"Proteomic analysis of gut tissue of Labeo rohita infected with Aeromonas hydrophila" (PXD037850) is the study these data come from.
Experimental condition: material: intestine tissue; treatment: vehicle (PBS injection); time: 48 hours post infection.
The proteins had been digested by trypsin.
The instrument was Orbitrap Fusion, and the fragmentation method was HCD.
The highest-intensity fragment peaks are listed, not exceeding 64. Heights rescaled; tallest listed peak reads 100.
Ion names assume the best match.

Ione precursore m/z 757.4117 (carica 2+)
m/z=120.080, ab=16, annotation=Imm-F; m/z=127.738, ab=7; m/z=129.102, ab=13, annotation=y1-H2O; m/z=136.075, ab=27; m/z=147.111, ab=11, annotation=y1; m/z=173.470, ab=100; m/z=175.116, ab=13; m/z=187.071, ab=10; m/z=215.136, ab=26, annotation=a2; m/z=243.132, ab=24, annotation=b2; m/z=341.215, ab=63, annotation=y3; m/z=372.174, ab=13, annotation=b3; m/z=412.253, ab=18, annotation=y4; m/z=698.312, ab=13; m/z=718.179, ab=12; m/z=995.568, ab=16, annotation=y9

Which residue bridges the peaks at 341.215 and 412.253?
Peak-to-peak difference 71.038; matches alanine (A), residue mass 71.037.

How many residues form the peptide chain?
13 residues.

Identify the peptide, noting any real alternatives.
IEEFLEEVLAPPK [0.99]

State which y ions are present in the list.
y1, y3, y4 and y9.

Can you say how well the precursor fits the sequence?
Referenced to the computed m/z of 757.4111, the error is +0.8 ppm.

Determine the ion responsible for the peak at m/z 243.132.
m/z 243.132 is assigned as b2, that is, the first 2 residues (IE), charge 1+.

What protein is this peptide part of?
Chloride intracellular channel protein (H4Q32_015097, A0ABQ8LNK4), residues 230 to 242.